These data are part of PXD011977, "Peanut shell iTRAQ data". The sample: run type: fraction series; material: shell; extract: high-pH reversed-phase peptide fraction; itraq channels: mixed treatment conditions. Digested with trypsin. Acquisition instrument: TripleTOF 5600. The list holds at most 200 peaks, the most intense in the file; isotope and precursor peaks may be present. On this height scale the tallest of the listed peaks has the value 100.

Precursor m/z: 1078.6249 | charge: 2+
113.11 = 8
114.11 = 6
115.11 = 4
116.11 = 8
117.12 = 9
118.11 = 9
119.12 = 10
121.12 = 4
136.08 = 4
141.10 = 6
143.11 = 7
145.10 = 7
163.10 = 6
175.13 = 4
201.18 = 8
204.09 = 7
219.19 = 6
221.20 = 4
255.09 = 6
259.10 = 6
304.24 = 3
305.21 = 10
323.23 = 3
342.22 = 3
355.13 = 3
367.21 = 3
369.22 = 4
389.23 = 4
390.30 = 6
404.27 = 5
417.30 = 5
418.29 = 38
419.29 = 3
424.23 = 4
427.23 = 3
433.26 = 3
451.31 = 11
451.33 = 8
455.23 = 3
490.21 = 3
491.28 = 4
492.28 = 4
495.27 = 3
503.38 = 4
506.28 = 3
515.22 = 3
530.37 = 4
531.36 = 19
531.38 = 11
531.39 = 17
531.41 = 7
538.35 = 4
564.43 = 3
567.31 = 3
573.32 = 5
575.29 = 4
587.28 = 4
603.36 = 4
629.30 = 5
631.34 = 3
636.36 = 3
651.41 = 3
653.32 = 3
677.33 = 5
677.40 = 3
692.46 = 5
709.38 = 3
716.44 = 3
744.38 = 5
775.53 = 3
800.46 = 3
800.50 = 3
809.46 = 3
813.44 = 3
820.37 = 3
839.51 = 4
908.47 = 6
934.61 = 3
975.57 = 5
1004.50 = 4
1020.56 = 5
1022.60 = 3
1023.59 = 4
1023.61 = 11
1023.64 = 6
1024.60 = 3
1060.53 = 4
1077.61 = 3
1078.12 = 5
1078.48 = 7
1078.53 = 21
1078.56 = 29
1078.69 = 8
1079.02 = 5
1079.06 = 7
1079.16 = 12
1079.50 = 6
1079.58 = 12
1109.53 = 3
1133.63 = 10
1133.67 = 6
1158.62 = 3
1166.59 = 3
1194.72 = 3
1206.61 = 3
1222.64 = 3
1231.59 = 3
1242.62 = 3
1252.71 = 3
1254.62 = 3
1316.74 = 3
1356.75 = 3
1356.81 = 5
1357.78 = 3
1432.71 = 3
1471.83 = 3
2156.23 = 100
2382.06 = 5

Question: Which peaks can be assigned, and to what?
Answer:
451.31: y1 +K[+304.2054]
692.46: y4 +GAI
839.51: y5 +F
1023.61: y7 +PS
1356.81: y10 +YGL
1471.83: y11 +D
813.44: y13^2+ +PG
418.29: b1 +[+304.2054]-I
531.38: b2 +I
800.50: b5 +PGD
1020.56: b7 +YG
1133.63: b8 +L
390.30: a1
503.38: a2
2156.23: p
136.08: immonium Y
305.21: whole tag
113.11: reporter
114.11: reporter
115.11: reporter
116.11: reporter
117.12: reporter
118.11: reporter
119.12: reporter
121.12: reporter
419.29: b1 isotope
1024.60: y7 isotope

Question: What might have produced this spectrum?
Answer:
* [+304.2054]-IIPGDYGLPSFGAIK[+304.2054] (prob. 0.99)

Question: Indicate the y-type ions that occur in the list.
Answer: y1, y4, y5, y7, y10, y11 and y13.

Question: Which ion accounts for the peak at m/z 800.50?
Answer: Identity of m/z 800.50: b5 - the first 5 residues (IIPGD), charge 1+.